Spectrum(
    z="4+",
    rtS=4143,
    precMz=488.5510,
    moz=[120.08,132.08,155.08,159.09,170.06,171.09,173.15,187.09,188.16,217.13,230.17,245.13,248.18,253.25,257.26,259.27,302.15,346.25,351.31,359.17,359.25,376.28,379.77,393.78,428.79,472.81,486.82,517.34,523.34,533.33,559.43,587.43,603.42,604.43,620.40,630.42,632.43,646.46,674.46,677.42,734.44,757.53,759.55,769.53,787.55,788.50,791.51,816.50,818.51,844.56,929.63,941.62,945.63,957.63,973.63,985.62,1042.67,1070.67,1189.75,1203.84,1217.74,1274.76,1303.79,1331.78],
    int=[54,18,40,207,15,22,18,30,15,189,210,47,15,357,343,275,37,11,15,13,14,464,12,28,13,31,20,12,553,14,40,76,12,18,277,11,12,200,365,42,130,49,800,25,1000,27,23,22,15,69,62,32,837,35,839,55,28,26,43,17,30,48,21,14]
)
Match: (+229.16)-K(+229.16)SLWPFGGPFK(+229.16) [0.99]
Modified residues: a TMT 6/10/11-plex tag on the N-terminus, a TMT 6/10/11-plex tag on K1 and a TMT 6/10/11-plex tag on K11
Elemental formula: C88[13C]12H150N17[15N]3O19
Bond coverage: 10 of 10
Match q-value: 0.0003
From protein: p54 protein (p54, O49927)
Residues: 278-288
Species: Pisum sativum
Residues the ladder does not order: none
Assignments:
m/z 120.08: imm. F
m/z 155.08: int GP
m/z 159.09: imm. W
m/z 217.13: int PF-CO
m/z 230.17: whole tag
m/z 245.13: int PF
m/z 302.15: int PFG
m/z 359.17: int PFGG
m/z 359.25: y1-NH3
m/z 376.28: y1
m/z 523.34: y2
m/z 559.43: a1
m/z 587.43: b1
m/z 620.40: y3
m/z 646.46: a2
m/z 674.46: b2
m/z 677.42: y4
m/z 734.44: y5
m/z 759.55: a3
m/z 769.53: b3-H2O
m/z 787.55: b3
m/z 945.63: a4
m/z 973.63: b4
m/z 1070.67: b5
m/z 1189.75: a6
m/z 1217.74: b6
m/z 1274.76: b7
m/z 1303.79: a8
m/z 1331.78: b8

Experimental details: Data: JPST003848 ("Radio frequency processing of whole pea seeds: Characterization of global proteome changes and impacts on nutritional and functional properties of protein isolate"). The sample material stems from Lathyrus oleraceus subsp. oleraceus. The digesting enzyme was trypsin. MS instrument: Q Exactive.